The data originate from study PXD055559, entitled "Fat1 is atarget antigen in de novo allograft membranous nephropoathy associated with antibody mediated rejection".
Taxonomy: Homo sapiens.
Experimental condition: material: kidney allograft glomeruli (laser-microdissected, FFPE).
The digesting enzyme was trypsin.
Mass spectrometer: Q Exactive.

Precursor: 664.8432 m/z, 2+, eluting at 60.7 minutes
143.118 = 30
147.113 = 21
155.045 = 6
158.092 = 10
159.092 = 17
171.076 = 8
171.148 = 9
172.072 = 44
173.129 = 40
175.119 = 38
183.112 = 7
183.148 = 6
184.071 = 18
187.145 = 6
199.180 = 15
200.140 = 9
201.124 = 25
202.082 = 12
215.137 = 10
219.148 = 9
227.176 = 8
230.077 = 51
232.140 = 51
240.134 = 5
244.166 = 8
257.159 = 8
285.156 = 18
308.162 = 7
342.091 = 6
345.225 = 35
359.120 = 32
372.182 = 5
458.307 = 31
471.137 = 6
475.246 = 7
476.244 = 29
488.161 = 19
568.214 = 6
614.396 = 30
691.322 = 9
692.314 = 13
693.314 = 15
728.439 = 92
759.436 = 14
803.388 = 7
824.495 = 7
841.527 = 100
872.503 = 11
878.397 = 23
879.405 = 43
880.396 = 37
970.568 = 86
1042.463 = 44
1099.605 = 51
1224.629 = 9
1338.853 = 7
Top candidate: NDEELNK[+27.9949]LLGR
Certainty: high
Theoretical neutral mass: 1327.6732 Da; Residues whose order the peaks leave open: N1-D2
Peak labels: y7 (841.527); y6 (728.439); y8 (970.568); y2 (232.140); y9 (1099.605); b2 (230.077); y1 (175.119); y3 (345.225); b3 (359.120); y4 (458.307); y5 (614.396); b4 (488.161); int. LL-CO (199.180); a2 (202.082); y1-NH3 (158.092); int. LL (227.176); y7-NH3 (824.495); b3-NH3 (342.091); b4-NH3 (471.137)